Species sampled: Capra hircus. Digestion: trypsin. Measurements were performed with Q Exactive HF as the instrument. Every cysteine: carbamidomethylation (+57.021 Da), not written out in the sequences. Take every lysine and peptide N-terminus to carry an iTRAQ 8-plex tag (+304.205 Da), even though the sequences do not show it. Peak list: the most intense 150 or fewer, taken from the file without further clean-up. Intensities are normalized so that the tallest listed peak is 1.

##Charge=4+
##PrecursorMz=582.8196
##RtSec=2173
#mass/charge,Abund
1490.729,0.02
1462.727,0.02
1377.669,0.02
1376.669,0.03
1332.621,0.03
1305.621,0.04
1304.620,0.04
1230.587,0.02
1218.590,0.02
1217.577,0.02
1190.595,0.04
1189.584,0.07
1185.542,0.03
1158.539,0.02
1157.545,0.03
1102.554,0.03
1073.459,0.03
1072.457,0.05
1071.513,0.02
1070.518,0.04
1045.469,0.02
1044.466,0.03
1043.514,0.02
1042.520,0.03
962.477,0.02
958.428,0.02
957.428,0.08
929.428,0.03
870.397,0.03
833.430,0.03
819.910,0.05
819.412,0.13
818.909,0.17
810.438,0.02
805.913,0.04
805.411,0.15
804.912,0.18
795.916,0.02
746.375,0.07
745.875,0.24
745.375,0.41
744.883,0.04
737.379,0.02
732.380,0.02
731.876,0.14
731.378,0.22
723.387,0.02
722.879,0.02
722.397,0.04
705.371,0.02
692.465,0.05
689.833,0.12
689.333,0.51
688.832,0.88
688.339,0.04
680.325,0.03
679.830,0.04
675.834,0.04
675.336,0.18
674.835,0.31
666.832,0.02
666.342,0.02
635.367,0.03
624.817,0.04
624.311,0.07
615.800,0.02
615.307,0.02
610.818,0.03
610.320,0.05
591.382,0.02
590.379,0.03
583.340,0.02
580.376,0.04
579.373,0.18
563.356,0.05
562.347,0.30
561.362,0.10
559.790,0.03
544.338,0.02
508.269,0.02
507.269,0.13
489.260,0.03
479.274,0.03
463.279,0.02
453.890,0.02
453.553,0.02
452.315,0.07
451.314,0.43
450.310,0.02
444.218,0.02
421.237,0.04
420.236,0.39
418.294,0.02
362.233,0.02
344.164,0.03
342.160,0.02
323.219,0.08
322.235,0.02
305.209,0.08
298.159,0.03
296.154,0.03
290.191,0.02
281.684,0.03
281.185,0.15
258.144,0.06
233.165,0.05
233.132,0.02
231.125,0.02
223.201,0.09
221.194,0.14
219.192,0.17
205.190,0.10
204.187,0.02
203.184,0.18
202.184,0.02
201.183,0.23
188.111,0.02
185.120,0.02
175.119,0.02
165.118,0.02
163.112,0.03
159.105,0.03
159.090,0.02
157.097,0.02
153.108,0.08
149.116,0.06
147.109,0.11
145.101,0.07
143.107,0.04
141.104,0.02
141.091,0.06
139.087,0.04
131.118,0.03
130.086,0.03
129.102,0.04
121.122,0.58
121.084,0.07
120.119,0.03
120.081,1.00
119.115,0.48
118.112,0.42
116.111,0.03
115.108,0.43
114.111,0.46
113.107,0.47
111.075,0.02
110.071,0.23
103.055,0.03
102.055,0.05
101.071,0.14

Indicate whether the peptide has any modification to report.
No, none.

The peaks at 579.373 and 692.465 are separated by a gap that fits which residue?
Spacing 113.092 -> leucine or isoleucine (L/I), residue mass 113.084.

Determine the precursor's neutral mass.
Taking the proton mass 1.00728 off the m/z and then multiplying by 4 gives 2327.249 Da.

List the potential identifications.
#1 DSPTQEREELFIQK, 99%

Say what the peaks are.
451.314 is y1 +K; 579.373 is y2 +Q; 290.191 is y2²⁺; 692.465 is y3 +I; 420.236 is b1 +D; 507.269 is b2 +S; 705.371 is b4 +PT; 833.430 is b5 +Q; 962.477 is b6 +E; 559.790 is b7²⁺ +R; 624.311 is b8²⁺ +E; 1376.669 is b9 +E; 688.832 is b9²⁺; 745.375 is b10²⁺ +L; 818.909 is b11²⁺ +F; 561.362 is y2-H2O; 562.347 is y2-NH3; 489.260 is b2-H2O; 1230.587 is b8-NH3; 615.307 is b8-H2O²⁺; 615.800 is b8-NH3²⁺; 679.830 is b9-H2O²⁺; 479.274 is a2; 101.071 is Imm-Q; 102.055 is Imm-E; 113.107 is reporter; 114.111 is reporter; 115.108 is reporter; 116.111 is reporter; 118.112 is reporter; 119.115 is reporter; 120.119 is reporter; 121.122 is reporter; 421.237 is b1 iso1; 452.315 is y1 iso1; 508.269 is b2 iso1; 563.356 is y2-NH3 iso1; 580.376 is y2 iso1; 624.817 is b8²⁺ iso1; 680.325 is b9-H2O²⁺ iso1; 689.333 is b9²⁺ iso1; 689.833 is b9²⁺ iso2; 745.875 is b10²⁺ iso1; 746.375 is b10²⁺ iso2; 819.412 is b11²⁺ iso1; 819.910 is b11²⁺ iso2; 1377.669 is b9 iso1

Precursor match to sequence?
Calculated m/z: 582.8218; error: -3.8 ppm.

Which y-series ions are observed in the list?
y1, y2 and y3.

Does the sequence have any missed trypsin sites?
The enzyme failed to cut after R7, giving a count of 1.

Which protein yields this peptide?
Serine/threonine-protein phosphatase 2A 56 kDa regulatory subunit (A0A8C2S8X2), residues 106 to 119 (other genes whose proteins hold it: 1).